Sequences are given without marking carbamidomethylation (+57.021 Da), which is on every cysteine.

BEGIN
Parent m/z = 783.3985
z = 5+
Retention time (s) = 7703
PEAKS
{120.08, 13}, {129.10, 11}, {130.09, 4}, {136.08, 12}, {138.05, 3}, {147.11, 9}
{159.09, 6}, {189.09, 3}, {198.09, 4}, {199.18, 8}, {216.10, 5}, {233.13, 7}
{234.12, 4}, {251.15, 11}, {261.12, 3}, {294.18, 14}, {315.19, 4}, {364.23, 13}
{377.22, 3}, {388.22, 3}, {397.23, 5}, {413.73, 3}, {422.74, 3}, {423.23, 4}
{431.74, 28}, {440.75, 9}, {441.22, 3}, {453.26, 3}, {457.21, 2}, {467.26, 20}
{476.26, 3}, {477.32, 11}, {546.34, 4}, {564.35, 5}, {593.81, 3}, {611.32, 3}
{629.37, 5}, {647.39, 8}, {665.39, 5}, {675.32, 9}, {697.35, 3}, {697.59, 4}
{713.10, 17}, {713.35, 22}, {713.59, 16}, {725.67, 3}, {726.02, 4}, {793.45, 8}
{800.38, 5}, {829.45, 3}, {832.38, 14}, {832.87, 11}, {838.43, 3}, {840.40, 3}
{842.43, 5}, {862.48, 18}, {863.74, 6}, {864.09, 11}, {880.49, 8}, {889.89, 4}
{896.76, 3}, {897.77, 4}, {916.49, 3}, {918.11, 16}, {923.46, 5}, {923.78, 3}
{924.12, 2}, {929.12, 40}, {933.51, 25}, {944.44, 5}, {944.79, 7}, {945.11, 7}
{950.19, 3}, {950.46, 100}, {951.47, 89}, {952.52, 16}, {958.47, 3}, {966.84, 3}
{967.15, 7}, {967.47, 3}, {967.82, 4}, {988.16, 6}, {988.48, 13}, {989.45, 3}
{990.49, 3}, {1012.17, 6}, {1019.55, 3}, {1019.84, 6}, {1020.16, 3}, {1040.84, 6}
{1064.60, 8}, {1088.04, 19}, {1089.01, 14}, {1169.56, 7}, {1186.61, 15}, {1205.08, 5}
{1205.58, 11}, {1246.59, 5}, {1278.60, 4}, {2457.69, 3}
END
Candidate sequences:
1. IHLISTQSAIPYALRVELEDWNGRTSTADYAM(ox)FK (0.99)
Modified residues: oxidation on M32
Molecular formula: C175H270N46O54S
Theoretical neutral mass: 3911.9516 Da
Cleavages seen: 17 of 33
Species: Homo sapiens
Precursor neutral mass: 3911.956 Da
Explained peaks:
y24^3	950.46
b8-H2O^2	431.74
b9-H2O	933.51
b9-H2O^2	467.26
b8-H2O	862.48
y23^3	918.11
y2	294.18
y14^2	832.38
y25^3 13C	988.48
b3	364.23
Imm-F	120.08
Imm-Y	136.08
b4	477.32
y1-H2O	129.10
b2	251.15
b8^2	440.75
y5	675.32
y1	147.11
b6-H2O	647.39
b10	1064.60
b8	880.49
b7	793.45
internal-PY-CO	233.13
y27^3	1040.84
y22^3	863.74
y25^3	988.16
Imm-W	159.09
b5	564.35
y14-CH4SO^2	800.38
b7^2	397.23
b6	665.39
y8-H2O	944.44
internal-QS	216.10
y1-NH3	130.09
internal-QS-H2O	198.09
y15^2	889.89
b5-H2O	546.34
y3	441.22
internal-PY	261.12
b7-H2O^2	388.22
y3-CH4SO	377.22
internal-ST	189.09
b9^2	476.26

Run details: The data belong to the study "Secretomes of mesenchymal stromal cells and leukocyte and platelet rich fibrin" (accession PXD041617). Sample: Homo sapiens. Experimental condition: material: L-PRF conditioned medium; extract: conditioned medium, 3 kDa ultrafiltration. The proteins had been digested by trypsin. MS2 spectra: HCD, acquired on LTQ Orbitrap Elite.